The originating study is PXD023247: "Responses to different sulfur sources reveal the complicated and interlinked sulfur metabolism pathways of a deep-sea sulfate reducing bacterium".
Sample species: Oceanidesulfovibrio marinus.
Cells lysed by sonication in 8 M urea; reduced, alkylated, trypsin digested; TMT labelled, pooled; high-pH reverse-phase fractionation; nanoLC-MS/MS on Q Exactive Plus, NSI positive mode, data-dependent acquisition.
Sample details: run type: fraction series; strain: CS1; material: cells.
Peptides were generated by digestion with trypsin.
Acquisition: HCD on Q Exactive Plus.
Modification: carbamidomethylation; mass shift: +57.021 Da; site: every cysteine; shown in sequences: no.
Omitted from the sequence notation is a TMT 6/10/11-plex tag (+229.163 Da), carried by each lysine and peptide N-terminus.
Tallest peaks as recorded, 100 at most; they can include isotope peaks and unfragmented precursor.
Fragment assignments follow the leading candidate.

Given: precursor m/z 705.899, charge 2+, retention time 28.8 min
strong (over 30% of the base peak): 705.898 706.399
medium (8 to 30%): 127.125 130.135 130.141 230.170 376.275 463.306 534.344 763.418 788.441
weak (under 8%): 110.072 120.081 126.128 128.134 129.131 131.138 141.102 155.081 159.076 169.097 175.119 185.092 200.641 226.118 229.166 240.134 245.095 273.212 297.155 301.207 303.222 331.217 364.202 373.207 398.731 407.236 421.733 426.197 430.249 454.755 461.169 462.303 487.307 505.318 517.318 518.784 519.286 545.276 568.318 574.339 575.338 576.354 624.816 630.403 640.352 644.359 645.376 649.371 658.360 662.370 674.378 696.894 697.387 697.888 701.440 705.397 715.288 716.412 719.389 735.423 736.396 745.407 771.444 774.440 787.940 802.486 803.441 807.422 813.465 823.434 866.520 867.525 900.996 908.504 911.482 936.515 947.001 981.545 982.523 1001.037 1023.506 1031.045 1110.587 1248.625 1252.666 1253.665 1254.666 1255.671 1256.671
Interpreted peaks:
| m/z | ion |
|---|---|
| 175.119 | y1 |
| 640.352 | y5 |
| 866.520 | y7 |
| 981.545 | y8 |
| 1110.587 | y9 |
| 301.207 | b1 |
| 430.249 | b2 |
| 545.276 | b3 |
| 658.360 | b4 |
| 771.444 | b5 |
| 908.504 | b6 |
| 454.755 | b6²⁺ |
| 518.784 | b7²⁺ |
| 568.318 | b8²⁺ |
| 735.423 | y6-H2O |
| 273.212 | a1 |
| 696.894 | p-H2O²⁺ |
| 697.387 | p-NH3²⁺ |
| 705.898 | p²⁺ |
| 110.072 | Imm-H |
| 230.170 | tag ion |
| 126.128 | tag reporter |
| 127.125 | tag reporter |
| 128.134 | tag reporter |
| 129.131 | tag reporter |
| 130.135 | tag reporter |
| 130.141 | tag reporter |
| 131.138 | tag reporter |
| 519.286 | b7²⁺ isotope |
| 697.888 | p-NH3²⁺ isotope |
| 706.399 | p²⁺ isotope |
| 867.525 | y7 isotope |
ID: AEDILHQVTR, 99%
Modifications: only the fixed ones; Elemental formula: C58[13C]4H104N17[15N]O19; Matched intensity: 60%; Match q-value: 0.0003; Precursor neutral mass: 1409.783 Da; Residues whose order the peaks leave open: none
Looks chimeric with: TPFSTPAASEKPGAAESSDASK (4+), giving y1 376.275, y2 463.306, y3 534.344, b3 575.338, y4 649.371, b4 662.370, b5 763.418, y6 823.434, y11 1248.625